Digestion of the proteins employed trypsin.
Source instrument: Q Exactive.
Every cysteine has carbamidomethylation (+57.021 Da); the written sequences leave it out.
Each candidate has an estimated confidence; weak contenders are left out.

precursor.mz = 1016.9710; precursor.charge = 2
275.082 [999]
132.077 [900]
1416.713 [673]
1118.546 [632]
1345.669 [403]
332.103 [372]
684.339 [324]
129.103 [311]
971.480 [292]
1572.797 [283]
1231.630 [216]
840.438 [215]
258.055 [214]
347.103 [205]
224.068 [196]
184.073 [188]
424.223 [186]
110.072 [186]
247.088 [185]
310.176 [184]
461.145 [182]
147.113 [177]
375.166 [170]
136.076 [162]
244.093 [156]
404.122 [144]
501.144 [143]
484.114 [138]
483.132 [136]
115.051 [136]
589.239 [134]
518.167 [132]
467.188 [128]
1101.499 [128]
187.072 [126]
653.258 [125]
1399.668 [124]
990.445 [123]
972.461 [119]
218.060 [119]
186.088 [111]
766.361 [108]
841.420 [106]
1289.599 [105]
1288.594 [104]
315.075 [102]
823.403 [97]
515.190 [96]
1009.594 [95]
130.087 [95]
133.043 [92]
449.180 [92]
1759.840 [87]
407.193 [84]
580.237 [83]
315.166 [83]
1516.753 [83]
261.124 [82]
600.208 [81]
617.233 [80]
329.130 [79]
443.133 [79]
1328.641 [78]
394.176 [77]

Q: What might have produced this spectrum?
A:
- NCGEGVANIFMRPYNYK - 99%

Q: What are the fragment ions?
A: 147.113 y1, 310.176 y2, 424.223 y3, 684.339 y5, 840.438 y6, 971.480 y7, 1118.546 y8, 1231.630 y9, 1345.669 y10, 1416.713 y11, 1572.797 y13, 275.082 b2, 332.103 b3, 461.145 b4, 518.167 b5, 617.233 b6, 129.103 y1-H2O, 130.087 y1-NH3, 407.193 y3-NH3, 823.403 y6-NH3, 1328.641 y10-NH3, 258.055 b2-NH3, 315.075 b3-NH3, 443.133 b4-H2O, 501.144 b5-NH3, 600.208 b6-NH3, 247.088 a2, 589.239 a6, 186.088 int(AN), 187.072 int(GE), 218.060 int(CG), 244.093 int(GEG), 261.124 int(PY), 347.103 int(CGE), 375.166 int(PYN), 404.122 int(CGEG), 133.043 C(cam) immonium, 136.076 Y immonium

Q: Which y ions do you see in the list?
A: y1, y2, y3, y5, y6, y7, y8, y9, y10, y11 and y13.

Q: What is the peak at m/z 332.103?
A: That's b3 at m/z 332.103, in other words the first 3 residues (NCG), charge 1+.